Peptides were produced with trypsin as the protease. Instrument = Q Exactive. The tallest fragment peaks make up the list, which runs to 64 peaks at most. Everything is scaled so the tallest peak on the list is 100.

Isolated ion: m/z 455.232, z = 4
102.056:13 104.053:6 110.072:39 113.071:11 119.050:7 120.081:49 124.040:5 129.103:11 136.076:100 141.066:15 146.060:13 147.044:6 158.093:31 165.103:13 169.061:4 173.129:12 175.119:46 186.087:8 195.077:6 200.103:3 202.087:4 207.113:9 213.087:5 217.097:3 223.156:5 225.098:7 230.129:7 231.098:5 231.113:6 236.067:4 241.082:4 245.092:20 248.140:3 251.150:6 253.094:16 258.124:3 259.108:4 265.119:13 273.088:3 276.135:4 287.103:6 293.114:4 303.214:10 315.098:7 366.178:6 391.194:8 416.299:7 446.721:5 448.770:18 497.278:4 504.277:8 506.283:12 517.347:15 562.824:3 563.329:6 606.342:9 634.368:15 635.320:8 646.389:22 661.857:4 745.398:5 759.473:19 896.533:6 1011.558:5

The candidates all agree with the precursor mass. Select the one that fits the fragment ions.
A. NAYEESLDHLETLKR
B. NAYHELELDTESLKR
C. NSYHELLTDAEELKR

Best fit: A

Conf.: very high, 99%
Peaks accounted for: 175.119 y1, 303.214 y2, 416.299 y3, 517.347 y4, 646.389 y5, 759.473 y6, 896.533 y7, 448.770 y7++, 1011.558 y8, 506.283 y8++, 562.824 y9++, 606.342 y10++, 186.087 b2, 497.278 y8-H2O++, 661.857 y11-H2O++, 169.061 b2-NH3, 158.093 a2, 213.087 internal ET-H2O, 223.156 internal HL-CO, 225.098 internal DH-CO, 231.098 internal ET, 251.150 internal HL, 253.094 internal DH, 265.119 internal YE-CO, 293.114 internal YE, 366.178 internal LDH, 102.056 Imm-E, 110.072 Imm-H, 136.076 Imm-Y